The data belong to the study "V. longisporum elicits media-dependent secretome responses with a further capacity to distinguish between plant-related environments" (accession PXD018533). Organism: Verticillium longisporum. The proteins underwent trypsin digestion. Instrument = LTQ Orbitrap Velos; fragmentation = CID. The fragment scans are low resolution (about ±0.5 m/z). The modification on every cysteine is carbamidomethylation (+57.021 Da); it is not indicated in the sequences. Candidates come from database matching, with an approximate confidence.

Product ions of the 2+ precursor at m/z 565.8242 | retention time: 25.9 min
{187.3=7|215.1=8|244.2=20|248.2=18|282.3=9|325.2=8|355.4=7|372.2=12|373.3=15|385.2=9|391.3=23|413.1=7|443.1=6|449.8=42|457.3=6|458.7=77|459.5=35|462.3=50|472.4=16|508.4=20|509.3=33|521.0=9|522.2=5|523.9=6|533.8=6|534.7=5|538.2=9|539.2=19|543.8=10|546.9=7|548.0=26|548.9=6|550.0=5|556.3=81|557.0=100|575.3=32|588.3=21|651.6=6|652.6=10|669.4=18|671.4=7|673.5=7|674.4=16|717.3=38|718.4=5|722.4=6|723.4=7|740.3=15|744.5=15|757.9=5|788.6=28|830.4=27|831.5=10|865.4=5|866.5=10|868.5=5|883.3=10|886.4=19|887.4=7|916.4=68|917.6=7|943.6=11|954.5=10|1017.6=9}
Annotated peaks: 248.2 = y2 +TK; 391.3 = y3 +E[Methyl]; 462.3 = y4 +A; 575.3 = y5 +I; 674.4 = y6 +V; 788.6 = y7 +N; 916.4 = y8 +Q; 458.7 = y8^2; 1017.6 = y9 +T; 509.3 = y9^2; 215.1 = b2 +IT; 457.3 = b4 +QN; 556.3 = b5 +V; 669.4 = b6 +I; 373.3 = y3-18; 325.2 = b3-18; 722.4 = b7-18; 723.4 = b7-17; 865.4 = b8-18; 866.5 = b8-17; 187.3 = a2; 557.0 = precursor-18^2; 917.6 = y8 isotope
Ranking: {"ITQNVIAE[Methyl]TK": "very likely, 90%"}
Modifications: methylation on E8; Formula: C49H87N13O17; Share of listed intensity explained: 55%; Backbone bonds with an ion: 8 of 9; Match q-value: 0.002